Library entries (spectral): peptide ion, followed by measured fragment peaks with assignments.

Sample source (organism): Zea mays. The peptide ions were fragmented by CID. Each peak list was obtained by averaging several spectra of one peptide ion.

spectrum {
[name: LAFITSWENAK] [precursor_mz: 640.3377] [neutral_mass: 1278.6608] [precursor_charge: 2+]
185.126: 24 <b2>
233.160: 46 <int(FI-CO)>
261.155: 34 <int(FI)>
287.169: 40
332.190: 207 <b3>
344.194: 17 <int(FIT-H2O)>
357.149: 18
362.199: 31 <int(FIT)>
415.226: 21
417.280: 43
433.239: 24 <int(AFIT)>
443.217: 18 <y4-H2O>
444.203: 20 <y4-NH3>
461.230: 68 <y4>
528.310: 15 <b5-H2O>
539.262: 40 <y9-H2O^2>
546.318: 33 <b5>
588.235: 27
617.295: 16
618.243: 21
630.283: 31 <y5-NH3>
647.306: 162 <y5>
671.266: 19
672.247: 25
689.284: 46
716.325: 23 <y6-H2O>
717.307: 17 <y6-NH3>
734.336: 366 <y6>
764.360: 42
765.354: 17
799.361: 18
817.373: 57 <y7-H2O>
818.363: 55 <y7-NH3>
819.357: 26 <y7-NH3 isotope>
835.382: 999 <y7>
930.457: 22 <b8-H2O>
931.452: 27
948.466: 355 <b8>
950.467: 56
1095.534: 234 <y9>
1166.567: 81 <y10>
}
Estimated confidence: 99%

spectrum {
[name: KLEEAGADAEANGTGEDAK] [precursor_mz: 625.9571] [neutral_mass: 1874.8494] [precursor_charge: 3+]
259.083: 44
302.090: 61 <int(GED)>
333.167: 155 <y3>
343.243: 67
350.173: 72 <b7^2>
353.212: 47 <b3-H2O>
371.223: 52 <b3>
375.240: 49
396.661: 72
398.684: 61 <b8-H2O^2>
403.145: 77 <int(TGED)>
407.690: 64 <b8^2>
414.180: 52
431.152: 51
432.184: 65
438.158: 50
440.234: 66
456.169: 53
479.194: 49
500.262: 105 <b4>
519.235: 82 <y5>
520.247: 57 <y5 isotope>
537.184: 46
548.395: 51
553.293: 63 <b5-H2O>
554.704: 86
557.186: 51
571.294: 268 <b5>
584.253: 46
591.755: 74 <b12-NH3^2>
620.280: 86 <y6>
628.322: 79 <b6>
629.299: 67
636.223: 51
637.202: 62
646.227: 63
657.800: 45
677.309: 290 <y7>
680.297: 62 <y15-NH3^2>
698.748: 93
699.261: 54
699.357: 223 <b7>
713.345: 55
725.373: 74
774.316: 151 <y8-NH3>
775.251: 53
792.326: 999
814.384: 713 <b8>
820.840: 54 <b17-H2O^2>
857.417: 52 <a9>
862.381: 116 <y9>
863.360: 859
864.792: 47
885.424: 800 <b9>
886.350: 45
886.412: 299
974.385: 87 <y10-NH3>
975.421: 52
987.453: 52
992.396: 160
996.452: 119 <b10-H2O>
1014.453: 340 <b10>
1086.511: 60
1212.504: 55
}
Estimated confidence: 99%

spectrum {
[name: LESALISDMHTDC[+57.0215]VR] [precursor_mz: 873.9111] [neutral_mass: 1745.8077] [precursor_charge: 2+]
383.186: 196 <b4-H2O>
401.196: 302 <b4>
486.286: 251 <a5>
514.279: 710 <b5>
599.369: 188 <a6>
627.360: 423 <b6>
650.282: 331 <y5>
673.801: 222 <y11^2>
709.319: 179 <y12^2>
752.836: 529 <y13^2>
787.340: 395 <y6>
829.415: 188 <b8>
864.891: 386 <prec-H2O^2>
918.381: 352 <y7>
1033.404: 267 <y8>
1120.437: 999 <y9>
1233.522: 356 <y10>
}
Estimated confidence: 99%